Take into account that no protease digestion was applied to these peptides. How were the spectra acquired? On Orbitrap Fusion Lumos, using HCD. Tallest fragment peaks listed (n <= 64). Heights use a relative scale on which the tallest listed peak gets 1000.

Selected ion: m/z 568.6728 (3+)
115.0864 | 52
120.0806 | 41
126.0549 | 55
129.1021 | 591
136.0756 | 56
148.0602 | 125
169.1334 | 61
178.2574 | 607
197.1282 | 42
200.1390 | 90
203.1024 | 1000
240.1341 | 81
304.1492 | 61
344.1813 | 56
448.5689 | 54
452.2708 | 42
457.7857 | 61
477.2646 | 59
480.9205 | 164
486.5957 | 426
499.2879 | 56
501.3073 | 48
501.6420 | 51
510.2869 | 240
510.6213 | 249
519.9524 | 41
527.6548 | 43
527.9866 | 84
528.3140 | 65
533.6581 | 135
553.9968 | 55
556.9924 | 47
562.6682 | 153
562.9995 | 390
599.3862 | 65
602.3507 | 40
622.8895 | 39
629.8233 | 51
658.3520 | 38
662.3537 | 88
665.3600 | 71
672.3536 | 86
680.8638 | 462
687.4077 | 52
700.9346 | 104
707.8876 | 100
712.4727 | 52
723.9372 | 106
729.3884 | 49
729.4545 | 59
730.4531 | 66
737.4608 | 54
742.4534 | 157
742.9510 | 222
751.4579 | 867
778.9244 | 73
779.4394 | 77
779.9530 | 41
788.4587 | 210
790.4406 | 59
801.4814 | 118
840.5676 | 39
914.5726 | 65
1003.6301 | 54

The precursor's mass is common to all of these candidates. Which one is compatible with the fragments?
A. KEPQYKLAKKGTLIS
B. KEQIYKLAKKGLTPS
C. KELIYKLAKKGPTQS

The peptide is KEQIYKLAKKGLTPS (B). b and y ion matches: 2 for A, 15 for B and 2 for C.

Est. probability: 99%
Ion assignments:
203.1024 y2 +PS
304.1492 y3 +T
602.3507 y6 +KGL
730.4531 y7 +K
801.4814 y8 +A
914.5726 y9 +L
457.7857 y9²⁺
723.9372 y13²⁺
788.4587 y14²⁺ +E
499.2879 b4
662.3537 b5 +Y
790.4406 b6 +K
452.2708 b7²⁺ +L
700.9346 b12²⁺
751.4579 b13²⁺ +T
779.9530 y14-NH3²⁺
240.1341 b2-H2O
742.4534 b13-H2O²⁺
742.9510 b13-NH3²⁺
562.6682 precursor-H2O³⁺
562.9995 precursor-NH3³⁺
200.1390 int. AK
136.0756 imm. Y